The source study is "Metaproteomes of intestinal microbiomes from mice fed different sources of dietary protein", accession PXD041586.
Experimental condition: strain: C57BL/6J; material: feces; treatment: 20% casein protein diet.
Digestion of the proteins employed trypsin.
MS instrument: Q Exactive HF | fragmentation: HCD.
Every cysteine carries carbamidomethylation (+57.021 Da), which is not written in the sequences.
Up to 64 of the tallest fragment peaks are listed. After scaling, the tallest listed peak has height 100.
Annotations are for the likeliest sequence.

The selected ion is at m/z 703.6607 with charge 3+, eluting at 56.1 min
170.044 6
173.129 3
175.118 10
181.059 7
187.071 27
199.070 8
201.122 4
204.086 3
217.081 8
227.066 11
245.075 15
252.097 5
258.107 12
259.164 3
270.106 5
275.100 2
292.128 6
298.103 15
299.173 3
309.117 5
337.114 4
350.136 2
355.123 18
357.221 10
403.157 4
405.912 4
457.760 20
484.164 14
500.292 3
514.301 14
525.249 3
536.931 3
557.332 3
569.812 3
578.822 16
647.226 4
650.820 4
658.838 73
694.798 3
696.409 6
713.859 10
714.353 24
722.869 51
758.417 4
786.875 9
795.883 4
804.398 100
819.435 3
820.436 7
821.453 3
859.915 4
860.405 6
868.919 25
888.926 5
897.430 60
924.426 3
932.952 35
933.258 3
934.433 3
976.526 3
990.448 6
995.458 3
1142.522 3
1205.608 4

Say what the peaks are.
  175.118 y1 +R
  259.164 y4^2 +SVR
  357.221 y6^2 +PV
  457.760 y8^2 +SN
  514.301 y9^2 +I
  578.822 y10^2 +E
  658.838 y11^2 +C
  722.869 y12^2 +Q
  804.398 y13^2 +Y
  868.919 y14^2 +E
  897.430 y15^2 +G
  932.952 y16^2 +A
  245.075 b2 +ED
  500.292 y4-NH3
  696.409 y6-NH3
  569.812 y10-H2O^2
  713.859 y12-H2O^2
  714.353 y12-NH3^2
  795.883 y13-NH3^2
  859.915 y14-H2O^2
  860.405 y14-NH3^2
  888.926 y15-NH3^2
  924.426 y16-NH3^2
  227.066 b2-H2O
  298.103 b3-H2O
  355.123 b4-H2O
  484.164 b5-H2O
  647.226 b6-H2O
  217.081 a2
  173.129 internal-IS-CO
  187.071 internal-DA
  201.122 internal-IS
  258.107 internal-AGE
  292.128 internal-YQ
  350.136 internal-GEY

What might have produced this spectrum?
EDAGEYQCEISNPVSVRR (firm, 99%)

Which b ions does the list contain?
b2.

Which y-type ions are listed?
y1, y4, y6, y8, y9, y10, y11, y12, y13, y14, y15 and y16.

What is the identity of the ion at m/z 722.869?
What appears at m/z 722.869 is y12^2, namely the last 12 residues (QCEISNPVSVRR), charge 2+.

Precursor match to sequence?
Calculated m/z 703.6604 implies an error of +0.5 ppm.